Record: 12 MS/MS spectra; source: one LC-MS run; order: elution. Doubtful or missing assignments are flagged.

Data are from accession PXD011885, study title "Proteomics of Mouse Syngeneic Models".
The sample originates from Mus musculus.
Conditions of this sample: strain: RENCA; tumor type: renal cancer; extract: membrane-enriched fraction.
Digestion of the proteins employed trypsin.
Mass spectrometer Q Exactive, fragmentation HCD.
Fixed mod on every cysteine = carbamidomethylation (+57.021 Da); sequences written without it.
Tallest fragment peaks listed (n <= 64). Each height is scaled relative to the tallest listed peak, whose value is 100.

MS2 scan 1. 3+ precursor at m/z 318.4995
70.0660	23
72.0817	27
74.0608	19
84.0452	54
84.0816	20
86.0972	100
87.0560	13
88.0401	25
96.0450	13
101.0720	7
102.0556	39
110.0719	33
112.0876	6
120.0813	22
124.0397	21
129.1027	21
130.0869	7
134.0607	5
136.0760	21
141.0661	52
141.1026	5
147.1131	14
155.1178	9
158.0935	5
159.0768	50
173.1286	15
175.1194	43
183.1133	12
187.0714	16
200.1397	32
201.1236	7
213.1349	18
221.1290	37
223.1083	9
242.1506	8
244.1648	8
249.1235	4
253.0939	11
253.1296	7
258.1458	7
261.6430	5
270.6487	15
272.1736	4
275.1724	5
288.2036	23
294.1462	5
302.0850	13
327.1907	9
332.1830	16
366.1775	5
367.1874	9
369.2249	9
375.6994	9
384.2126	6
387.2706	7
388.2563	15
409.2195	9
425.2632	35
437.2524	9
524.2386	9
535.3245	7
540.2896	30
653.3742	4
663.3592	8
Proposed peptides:
1) GENLDHLR | 99%
Error: +4.2 ppm
Intensity explained: 49%
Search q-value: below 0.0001
Fragment matches: immonium E-H2O (84.0452); immonium L/I (86.0972); immonium N (87.0560); immonium D (88.0401); immonium E (102.0556); immonium H (110.0719); immonium R-NH3 (112.0876); y1-NH3 (158.0935); a2 (159.0768); y1 (175.1194); b2 (187.0714); y3²⁺ (213.1349); y4-H2O²⁺ (261.6430); y4²⁺ (270.6487); y2 (288.2036); y5²⁺ (327.1907); int(LDH) (366.1775); y6-NH3²⁺ (375.6994); y6²⁺ (384.2126); y3 (425.2632); y4 (540.2896); y5 (653.3742)

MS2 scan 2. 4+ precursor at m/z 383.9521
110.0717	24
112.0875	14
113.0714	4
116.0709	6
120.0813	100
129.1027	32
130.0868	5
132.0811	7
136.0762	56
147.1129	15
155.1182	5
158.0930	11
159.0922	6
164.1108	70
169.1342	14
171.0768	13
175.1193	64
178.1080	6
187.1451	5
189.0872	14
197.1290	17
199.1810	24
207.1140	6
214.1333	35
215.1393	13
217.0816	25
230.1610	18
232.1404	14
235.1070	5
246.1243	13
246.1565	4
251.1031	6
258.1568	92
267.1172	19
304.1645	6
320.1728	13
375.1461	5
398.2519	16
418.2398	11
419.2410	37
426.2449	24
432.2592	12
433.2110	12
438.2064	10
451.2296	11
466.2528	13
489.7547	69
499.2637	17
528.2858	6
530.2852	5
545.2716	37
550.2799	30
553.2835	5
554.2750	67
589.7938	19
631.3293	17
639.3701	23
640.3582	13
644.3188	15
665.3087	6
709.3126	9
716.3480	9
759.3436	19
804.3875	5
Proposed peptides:
1) RTPAEIREEFER | 99%
Error: +3.2 ppm
Intensity explained: 44%
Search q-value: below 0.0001
Fragment matches: immonium R-NH3 (112.0875); immonium F (120.0813); y1-NH3 (158.0930); y1 (175.1193); b3²⁺ (178.1080); a2 (230.1610); b2 (258.1568); y2 (304.1645); a4 (398.2519); b4 (426.2449); y6²⁺ (433.2110); y3 (451.2296); y7²⁺ (489.7547); y8-H2O²⁺ (545.2716); y8²⁺ (554.2750); y9²⁺ (589.7938); y5 (709.3126)

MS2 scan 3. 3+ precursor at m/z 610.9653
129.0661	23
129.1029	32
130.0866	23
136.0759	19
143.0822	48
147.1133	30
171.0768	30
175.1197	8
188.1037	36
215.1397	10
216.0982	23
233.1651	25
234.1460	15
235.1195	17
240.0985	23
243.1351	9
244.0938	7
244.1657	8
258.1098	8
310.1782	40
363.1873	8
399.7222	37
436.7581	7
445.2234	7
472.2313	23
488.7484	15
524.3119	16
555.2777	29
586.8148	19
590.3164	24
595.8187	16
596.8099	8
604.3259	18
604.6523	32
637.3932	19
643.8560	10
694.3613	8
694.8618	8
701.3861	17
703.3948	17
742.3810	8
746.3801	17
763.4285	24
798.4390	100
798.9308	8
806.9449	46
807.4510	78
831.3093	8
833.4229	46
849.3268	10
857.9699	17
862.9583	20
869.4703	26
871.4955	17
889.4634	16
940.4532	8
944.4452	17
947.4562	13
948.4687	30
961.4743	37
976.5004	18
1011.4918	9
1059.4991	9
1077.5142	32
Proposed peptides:
1) EQESSSGGSLAPTVQEPK | 90%
Error: +5.3 ppm
Intensity explained: 25%
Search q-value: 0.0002
Fragment matches: y1-H2O (129.1029); y1-NH3 (130.0866); y1 (147.1133); b2-H2O (240.0985); y2 (244.1657); b2 (258.1098); y7²⁺ (399.7222); int(PTVQE) (555.2777); y6 (701.3861); y7 (798.4390); b9-H2O (831.3093); b9 (849.3268); y8 (869.4703)

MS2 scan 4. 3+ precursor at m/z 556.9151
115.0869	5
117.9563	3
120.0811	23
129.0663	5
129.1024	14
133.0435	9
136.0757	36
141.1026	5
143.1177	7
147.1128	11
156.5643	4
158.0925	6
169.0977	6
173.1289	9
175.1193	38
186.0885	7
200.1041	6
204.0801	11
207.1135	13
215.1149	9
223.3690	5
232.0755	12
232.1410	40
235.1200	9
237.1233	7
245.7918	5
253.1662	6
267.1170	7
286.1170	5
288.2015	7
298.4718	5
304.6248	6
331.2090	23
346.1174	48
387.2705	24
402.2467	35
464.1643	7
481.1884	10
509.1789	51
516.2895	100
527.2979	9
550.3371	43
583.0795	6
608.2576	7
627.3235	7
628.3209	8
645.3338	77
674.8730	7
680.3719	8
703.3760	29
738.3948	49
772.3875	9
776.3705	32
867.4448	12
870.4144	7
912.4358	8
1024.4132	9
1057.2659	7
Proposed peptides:
1) CANYVNGNMENAVGR | 99%
Error: +5.4 ppm
Intensity explained: 58%
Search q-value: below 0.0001
Fragment matches: a1 (133.0435); immonium Y (136.0757); y1-NH3 (158.0925); y1 (175.1193); int(AN) (186.0885); a2 (204.0801); y2-NH3 (215.1149); b2 (232.0755); y2 (232.1410); int(NGN) (286.1170); y3 (331.2090); b3 (346.1174); y4 (402.2467); a4 (481.1884); b4 (509.1789); y5 (516.2895); b5 (608.2576); y6-H2O (627.3235); y6 (645.3338); y7 (776.3705)

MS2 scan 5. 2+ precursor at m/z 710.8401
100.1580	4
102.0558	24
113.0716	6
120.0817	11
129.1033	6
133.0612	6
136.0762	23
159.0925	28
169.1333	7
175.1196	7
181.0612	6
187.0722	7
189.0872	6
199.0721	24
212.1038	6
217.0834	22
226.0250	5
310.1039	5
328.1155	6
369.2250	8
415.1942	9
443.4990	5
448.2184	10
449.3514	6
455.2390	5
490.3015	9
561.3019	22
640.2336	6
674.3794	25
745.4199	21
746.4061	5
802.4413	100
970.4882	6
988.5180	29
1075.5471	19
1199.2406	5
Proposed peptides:
1) ESESWGALLSGER | 99%
Error: +1.8 ppm
Intensity explained: 70%
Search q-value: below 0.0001
Fragment matches: a1 (102.0558); immonium W (159.0925); y1 (175.1196); int(GE) (187.0722); a2 (189.0872); b2-H2O (199.0721); b2 (217.0834); b3-H2O (328.1155); y4 (448.2184); y5 (561.3019); y6 (674.3794); y7 (745.4199); y8 (802.4413); y9 (988.5180); y10 (1075.5471)

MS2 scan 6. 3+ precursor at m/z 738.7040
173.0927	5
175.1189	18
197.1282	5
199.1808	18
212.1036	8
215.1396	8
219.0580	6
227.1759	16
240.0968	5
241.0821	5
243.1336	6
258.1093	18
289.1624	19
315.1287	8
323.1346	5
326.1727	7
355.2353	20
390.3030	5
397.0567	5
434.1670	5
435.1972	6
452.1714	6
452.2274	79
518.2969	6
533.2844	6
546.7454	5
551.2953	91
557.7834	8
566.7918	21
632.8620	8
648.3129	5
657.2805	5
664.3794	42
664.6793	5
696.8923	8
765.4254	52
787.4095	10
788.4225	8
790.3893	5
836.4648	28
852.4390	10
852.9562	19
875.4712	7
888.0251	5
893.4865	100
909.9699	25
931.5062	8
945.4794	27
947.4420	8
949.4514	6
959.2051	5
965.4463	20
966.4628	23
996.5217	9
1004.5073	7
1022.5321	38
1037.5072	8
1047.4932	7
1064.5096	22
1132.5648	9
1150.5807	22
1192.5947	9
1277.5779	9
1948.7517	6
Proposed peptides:
1) LLQYCETGVQEGATLVYGGR | 99%
Error: +5.2 ppm
Intensity explained: 68%
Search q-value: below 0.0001
Fragment matches: int(AT) (173.0927); y1 (175.1189); int(TL-H2O) (197.1282); a2 (199.1808); int(TL) (215.1396); b2 (227.1759); int(QE-H2O) (240.0968); int(QE) (258.1093); y3 (289.1624); int(QEG) (315.1287); b3 (355.2353); y4-NH3 (435.1972); y4 (452.2274); b4 (518.2969); y5 (551.2953); y11-H2O²⁺ (566.7918); y6 (664.3794); y7 (765.4254); y8 (836.4648); y9-H2O (875.4712); y9 (893.4865); b8 (965.4463); y10 (1022.5321); b9-NH3 (1047.4932); b9 (1064.5096); y11 (1150.5807)

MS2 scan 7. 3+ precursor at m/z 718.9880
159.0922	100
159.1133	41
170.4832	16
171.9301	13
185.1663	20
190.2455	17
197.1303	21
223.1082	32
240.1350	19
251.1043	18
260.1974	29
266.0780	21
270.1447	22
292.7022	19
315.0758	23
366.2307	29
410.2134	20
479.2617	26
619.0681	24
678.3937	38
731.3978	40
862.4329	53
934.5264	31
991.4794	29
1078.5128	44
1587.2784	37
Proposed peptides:
1) GTWEELCNSSEMENEVLK | 90%
Error: +8.2 ppm
Intensity explained: 38%
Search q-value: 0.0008
Fragment matches: immonium W (159.0922); y2 (260.1974); y6 (731.3978); y7 (862.4329); y8 (991.4794); y9 (1078.5128)

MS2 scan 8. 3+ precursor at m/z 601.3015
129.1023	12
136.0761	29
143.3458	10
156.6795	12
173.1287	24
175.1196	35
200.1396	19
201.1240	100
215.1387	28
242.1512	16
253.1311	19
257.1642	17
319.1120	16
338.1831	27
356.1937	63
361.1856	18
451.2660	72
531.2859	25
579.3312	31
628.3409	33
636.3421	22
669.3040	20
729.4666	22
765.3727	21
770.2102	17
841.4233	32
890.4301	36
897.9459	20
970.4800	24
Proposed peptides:
1) IQNIFSEEDFQLYR | 99%
Error: +8.0 ppm
Intensity explained: 37%
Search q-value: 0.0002
Fragment matches: immonium Y (136.0761); y1 (175.1196); b2 (242.1512); y2 (338.1831); b3 (356.1937); y3 (451.2660); y4 (579.3312); y6 (841.4233)

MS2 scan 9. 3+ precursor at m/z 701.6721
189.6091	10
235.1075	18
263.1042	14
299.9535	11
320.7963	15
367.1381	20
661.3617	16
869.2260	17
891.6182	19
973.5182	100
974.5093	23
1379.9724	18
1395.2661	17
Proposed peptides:
1) DFYESMFPIPSQFELPR | 60%
Fragment matches: a2 (235.1075); b2 (263.1042); y5 (661.3617); y8 (973.5182)

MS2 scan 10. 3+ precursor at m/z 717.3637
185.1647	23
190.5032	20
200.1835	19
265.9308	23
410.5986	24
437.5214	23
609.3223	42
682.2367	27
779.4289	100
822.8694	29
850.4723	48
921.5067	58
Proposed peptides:
1) TSVDPVAADLEMAAGLSDIFK | 60%
Fragment matches: y5 (609.3223); y7 (779.4289); y8 (850.4723); y9 (921.5067)

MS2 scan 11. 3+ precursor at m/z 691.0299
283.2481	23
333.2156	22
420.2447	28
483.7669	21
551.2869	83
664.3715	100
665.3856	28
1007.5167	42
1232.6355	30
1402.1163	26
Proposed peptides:
1) LLLDEFLGYDDILMSSVK | 90%
Error: +4.0 ppm
Intensity explained: 68%
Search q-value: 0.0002
Fragment matches: y3 (333.2156); y4 (420.2447); y5 (551.2869); y6 (664.3715); y9 (1007.5167)

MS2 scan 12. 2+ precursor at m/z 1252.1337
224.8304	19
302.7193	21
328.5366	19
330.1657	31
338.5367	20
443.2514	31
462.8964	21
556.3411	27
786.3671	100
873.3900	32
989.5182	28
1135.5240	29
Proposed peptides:
1) TDLLIVLSDVEGLFDSPPGSDDAK | 60%
Fragment matches: b3 (330.1657); b4 (443.2514); b5 (556.3411); y8 (786.3671); y9 (873.3900)